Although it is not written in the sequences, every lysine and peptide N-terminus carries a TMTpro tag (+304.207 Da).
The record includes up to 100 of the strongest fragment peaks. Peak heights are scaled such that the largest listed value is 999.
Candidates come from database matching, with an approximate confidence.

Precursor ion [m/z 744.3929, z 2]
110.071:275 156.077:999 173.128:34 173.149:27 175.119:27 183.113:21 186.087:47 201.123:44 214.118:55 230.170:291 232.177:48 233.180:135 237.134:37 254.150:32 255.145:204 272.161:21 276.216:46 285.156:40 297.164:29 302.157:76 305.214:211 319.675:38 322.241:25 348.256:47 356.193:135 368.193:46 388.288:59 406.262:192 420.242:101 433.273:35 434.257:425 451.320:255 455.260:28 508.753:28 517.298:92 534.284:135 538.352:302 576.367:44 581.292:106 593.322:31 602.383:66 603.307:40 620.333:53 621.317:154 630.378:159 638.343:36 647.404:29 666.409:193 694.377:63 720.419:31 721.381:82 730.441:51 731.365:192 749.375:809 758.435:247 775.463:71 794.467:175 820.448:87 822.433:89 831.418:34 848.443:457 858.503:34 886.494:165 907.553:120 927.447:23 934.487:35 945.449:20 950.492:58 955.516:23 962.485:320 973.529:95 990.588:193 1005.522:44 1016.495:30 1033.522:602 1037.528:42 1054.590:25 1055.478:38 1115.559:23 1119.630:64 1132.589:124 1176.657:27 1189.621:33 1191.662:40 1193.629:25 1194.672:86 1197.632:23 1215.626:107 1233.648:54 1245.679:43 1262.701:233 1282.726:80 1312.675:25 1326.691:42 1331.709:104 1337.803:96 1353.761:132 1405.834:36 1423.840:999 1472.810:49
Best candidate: DNSQVNAVTVH - very strong, 99%
Error: +0.8 ppm; Cleavages seen: 10 of 10; Taxon: Mus musculus; Neutral mass: 1486.771 Da; Peptide ends: one end was not made by the enzyme
Labelled peaks:
y1 156.077
y2 255.145
y3 356.193
y4 455.260
b1 420.242
b2 534.284
b3 621.317
b4 749.375
b5 848.443
b6 962.485
b7 1033.522
b8 1132.589
b9 1233.648
y2-H2O 237.134
b3-H2O 603.307
b4-H2O 731.365
b5-NH3 831.418
b7-NH3 1016.495
b8-NH3 1115.559
b9-H2O 1215.626
a3 593.322
a4 721.381
a5 820.448
a6 934.487
a7 1005.522
internal AVT-H2O 254.150
internal AVT 272.161
internal VNA 285.156
H immonium 110.071
whole tag 305.214

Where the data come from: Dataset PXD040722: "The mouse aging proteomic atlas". The material is from Mus musculus. Conditions of this sample: strain: C57BL/6J; genotype: wild type; mixed in run: ages 6, 15, 24 and 30 months. The digestion used trypsin. These spectra were measured on Orbitrap Fusion Lumos.